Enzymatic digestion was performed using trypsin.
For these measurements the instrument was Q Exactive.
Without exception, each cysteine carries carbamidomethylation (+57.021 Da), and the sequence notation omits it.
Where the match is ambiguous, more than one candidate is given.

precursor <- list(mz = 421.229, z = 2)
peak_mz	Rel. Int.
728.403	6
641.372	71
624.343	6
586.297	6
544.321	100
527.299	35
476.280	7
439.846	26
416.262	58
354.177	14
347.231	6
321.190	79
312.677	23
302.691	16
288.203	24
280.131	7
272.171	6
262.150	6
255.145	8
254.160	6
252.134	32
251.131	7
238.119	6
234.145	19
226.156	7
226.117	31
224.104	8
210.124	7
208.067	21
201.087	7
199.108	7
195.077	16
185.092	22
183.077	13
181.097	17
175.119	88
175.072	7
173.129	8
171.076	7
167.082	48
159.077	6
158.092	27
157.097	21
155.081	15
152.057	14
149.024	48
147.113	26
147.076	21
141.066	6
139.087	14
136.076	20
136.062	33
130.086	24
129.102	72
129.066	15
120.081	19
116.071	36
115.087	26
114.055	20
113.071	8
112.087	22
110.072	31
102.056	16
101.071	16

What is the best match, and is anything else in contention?
[+42.0106]-ASPQQIR
Reliability: 0.99

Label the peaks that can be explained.
544.321 → y4
175.119 → y1
321.190 → y5++
641.372 → y5
416.262 → y3
527.299 → y4-NH3
158.092 → y1-NH3
288.203 → y2
312.677 → y5-NH3++
112.087 → imm(R-NH3)
114.055 → b1
101.071 → imm(Q)
354.177 → PQQ internal
183.077 → b2-H2O
280.131 → b3-H2O
201.087 → b2
624.343 → y5-NH3
728.403 → y6

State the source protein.
Oxidoreductase (NCU09931, F5H9K1), residues 2 to 8.

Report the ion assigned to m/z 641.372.
m/z 641.372, ion y5, the last 5 residues (PQQIR), charge 1+.

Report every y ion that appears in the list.
y1, y2, y3, y4, y5 and y6.